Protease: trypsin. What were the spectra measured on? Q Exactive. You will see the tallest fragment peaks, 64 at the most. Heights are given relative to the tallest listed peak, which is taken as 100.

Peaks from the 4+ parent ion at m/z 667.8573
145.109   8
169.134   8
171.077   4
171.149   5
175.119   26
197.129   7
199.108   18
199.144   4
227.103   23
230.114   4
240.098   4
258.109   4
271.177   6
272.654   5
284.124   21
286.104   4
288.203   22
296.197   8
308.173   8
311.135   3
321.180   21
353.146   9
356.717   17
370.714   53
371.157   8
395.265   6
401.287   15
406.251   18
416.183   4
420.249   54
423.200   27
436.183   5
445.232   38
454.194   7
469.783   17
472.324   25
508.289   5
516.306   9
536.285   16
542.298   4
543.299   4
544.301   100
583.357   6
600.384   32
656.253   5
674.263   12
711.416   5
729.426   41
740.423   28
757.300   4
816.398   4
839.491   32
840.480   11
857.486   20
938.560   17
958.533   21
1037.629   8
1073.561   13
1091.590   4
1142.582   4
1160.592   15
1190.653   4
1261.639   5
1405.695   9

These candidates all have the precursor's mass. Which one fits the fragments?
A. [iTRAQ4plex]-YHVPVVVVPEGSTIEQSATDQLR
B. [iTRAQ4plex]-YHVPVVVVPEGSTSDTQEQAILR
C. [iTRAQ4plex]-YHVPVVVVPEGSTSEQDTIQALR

B, that is, [iTRAQ4plex]-YHVPVVVVPEGSTSDTQEQAILR. The counts of b and y ions that match are 18 for A, 25 for B and 20 for C.

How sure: 99%
Identified fragments: {"145.109": "intact tag", "169.134": "internal-VP-CO", "171.149": "internal-VV-CO", "175.119": "y1", "197.129": "internal-VP", "199.108": "internal-PE-CO", "199.144": "internal-VV", "227.103": "internal-PE", "230.114": "internal-TQ", "240.098": "internal-QE-H2O", "258.109": "internal-QE", "271.177": "y2-NH3", "272.654": "b3²⁺", "284.124": "internal-PEG", "288.203": "y2", "296.197": "internal-VPV", "308.173": "b1", "321.180": "b4²⁺", "370.714": "b5²⁺", "371.157": "internal-PEGS", "395.265": "internal-VPVV", "401.287": "y3", "420.249": "b6²⁺", "445.232": "b2", "469.783": "b7²⁺", "472.324": "y4", "516.306": "a3", "544.301": "b3", "583.357": "y5-NH3", "600.384": "y5", "711.416": "y6-H2O", "729.426": "y6", "740.423": "b5", "816.398": "y15²⁺", "839.491": "b6", "857.486": "y7", "938.560": "b7", "958.533": "y8", "1037.629": "b8", "1073.561": "y9", "1142.582": "y10-H2O", "1160.592": "y10", "1261.639": "y11", "1405.695": "y13"}